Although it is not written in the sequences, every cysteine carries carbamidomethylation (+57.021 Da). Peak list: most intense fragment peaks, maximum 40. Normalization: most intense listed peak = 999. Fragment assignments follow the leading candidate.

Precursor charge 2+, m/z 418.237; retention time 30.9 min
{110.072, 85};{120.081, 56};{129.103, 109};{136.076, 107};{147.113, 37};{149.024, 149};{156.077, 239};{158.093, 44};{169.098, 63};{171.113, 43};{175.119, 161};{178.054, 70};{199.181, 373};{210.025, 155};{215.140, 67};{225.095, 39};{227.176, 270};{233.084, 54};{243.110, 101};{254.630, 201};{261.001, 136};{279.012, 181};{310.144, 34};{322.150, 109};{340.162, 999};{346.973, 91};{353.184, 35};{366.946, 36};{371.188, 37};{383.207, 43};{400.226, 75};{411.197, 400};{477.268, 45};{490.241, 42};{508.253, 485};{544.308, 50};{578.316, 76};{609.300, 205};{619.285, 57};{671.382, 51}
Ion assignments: [(156.08, "y1"), (243.11, "y2"), (340.16, "y3"), (411.20, "y4"), (508.25, "y5"), (254.63, "y5++"), (609.30, "y6"), (227.18, "b2"), (225.10, "y2-H2O"), (322.15, "y3-H2O"), (490.24, "y5-H2O"), (199.18, "a2"), (169.10, "int. PA"), (215.14, "int. LT"), (353.18, "int. PAPS"), (110.07, "imm. H")]
Call: LLTPAPSH
Match probability: 99%
Chemical formula: C38H62N10O11
Theoretical neutral mass: 834.4600 Da
Bond coverage: 6 of 7
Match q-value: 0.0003
Source protein: Uncharacterized protein (CHLRE_06g278750v5, A8J1X0)
Neutral mass: 834.459 Da

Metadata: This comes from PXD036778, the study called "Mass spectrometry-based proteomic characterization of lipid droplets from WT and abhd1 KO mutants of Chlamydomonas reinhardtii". Sample organism: Chlamydomonas reinhardtii. Proteolytic enzyme: trypsin. The measurements were made on Q Exactive HF.